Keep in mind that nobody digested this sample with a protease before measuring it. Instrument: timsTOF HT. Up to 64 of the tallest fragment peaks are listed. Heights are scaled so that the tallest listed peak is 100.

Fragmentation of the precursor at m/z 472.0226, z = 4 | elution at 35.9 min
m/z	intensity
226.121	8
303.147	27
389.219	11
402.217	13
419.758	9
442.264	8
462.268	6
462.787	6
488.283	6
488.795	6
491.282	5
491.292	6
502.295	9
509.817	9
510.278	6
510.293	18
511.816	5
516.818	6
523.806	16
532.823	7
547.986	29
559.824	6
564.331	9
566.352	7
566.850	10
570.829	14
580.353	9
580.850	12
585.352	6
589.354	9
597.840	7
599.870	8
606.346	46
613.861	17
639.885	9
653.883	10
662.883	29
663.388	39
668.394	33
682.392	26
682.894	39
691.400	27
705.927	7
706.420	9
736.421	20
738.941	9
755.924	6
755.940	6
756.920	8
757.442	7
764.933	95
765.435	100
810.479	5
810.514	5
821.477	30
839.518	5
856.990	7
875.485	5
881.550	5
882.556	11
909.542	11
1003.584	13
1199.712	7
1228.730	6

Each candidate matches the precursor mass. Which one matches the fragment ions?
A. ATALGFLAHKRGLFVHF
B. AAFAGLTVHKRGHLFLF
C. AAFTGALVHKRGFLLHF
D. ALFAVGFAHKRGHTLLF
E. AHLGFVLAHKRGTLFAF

Chosen: A (ATALGFLAHKRGLFVHF).

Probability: 99%
Marked peaks: 226.121 [b3-H2O]; 303.147 [y2]; 389.219 [int ALGF]; 402.217 [y3]; 442.264 [y11^3]; 491.282 [y12^3]; 502.295 [y8^2]; 510.293 [y13^3]; 547.986 [y14^3]; 570.829 [y9^2]; 597.840 [y10-NH3^2]; 606.346 [y10^2]; 662.883 [y11^2]; 663.388 [y11^2 iso1]; 736.421 [y12^2]; 764.933 [y13^2]; 765.435 [y13^2 iso1]; 821.477 [y14^2]; 856.990 [y15^2]; 875.485 [y7]; 1003.584 [y8]